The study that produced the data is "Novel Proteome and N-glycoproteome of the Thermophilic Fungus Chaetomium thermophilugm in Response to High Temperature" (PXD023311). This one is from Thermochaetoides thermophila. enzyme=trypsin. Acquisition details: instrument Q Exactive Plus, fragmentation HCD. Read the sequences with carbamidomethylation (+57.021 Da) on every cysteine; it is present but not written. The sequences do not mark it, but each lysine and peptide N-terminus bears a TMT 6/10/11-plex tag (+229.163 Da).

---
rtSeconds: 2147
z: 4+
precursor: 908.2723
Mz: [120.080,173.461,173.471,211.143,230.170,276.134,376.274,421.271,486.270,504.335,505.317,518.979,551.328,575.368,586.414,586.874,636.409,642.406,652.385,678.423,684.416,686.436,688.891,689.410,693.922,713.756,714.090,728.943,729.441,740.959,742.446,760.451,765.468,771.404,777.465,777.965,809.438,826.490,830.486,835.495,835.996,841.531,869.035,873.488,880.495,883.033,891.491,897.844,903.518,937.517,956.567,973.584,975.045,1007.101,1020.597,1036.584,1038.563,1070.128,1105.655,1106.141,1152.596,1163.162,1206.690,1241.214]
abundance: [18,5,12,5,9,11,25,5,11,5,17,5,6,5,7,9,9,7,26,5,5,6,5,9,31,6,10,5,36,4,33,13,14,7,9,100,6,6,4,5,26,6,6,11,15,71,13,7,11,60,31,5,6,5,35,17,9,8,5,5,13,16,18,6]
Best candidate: VIAAINKDAEAPIFQVADVGLVGDLFEK
P(correct): 0.99
Formula: C159[13C]12H276N35[15N]3O47
Calculated mass: 3629.0689 Da
Error: -2.4 ppm
Explained intensity: 61%
Bond coverage: 19 of 27
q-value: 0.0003
Protein match: Probable electron transfer flavoprotein subunit alpha (CTHT_0034170, G0S648)
Position in protein: 313-340
Protein's organism: Chaetomium thermophilum
Precursor neutral mass: 3629.060 Da
Order taken from the database: V1-D8, A9-E10
What each peak is:
120.080  imm. F
211.143  internal PI
230.170  intact tag
276.134  internal FQ
376.274  y_1
486.270  internal PIFQ
505.317  y_2
642.406  b_8++
652.385  y_3
742.446  b_10++
765.468  y_4
777.965  b_11++
826.490  b_12++
880.495  y_5
883.033  b_13++
937.517  y_6
956.567  b_14++
1020.597  b_15++
1036.584  y_7
1070.128  b_16++
1105.655  b_17++
1163.162  b_18++
1206.690  y_9
1241.214  b_20++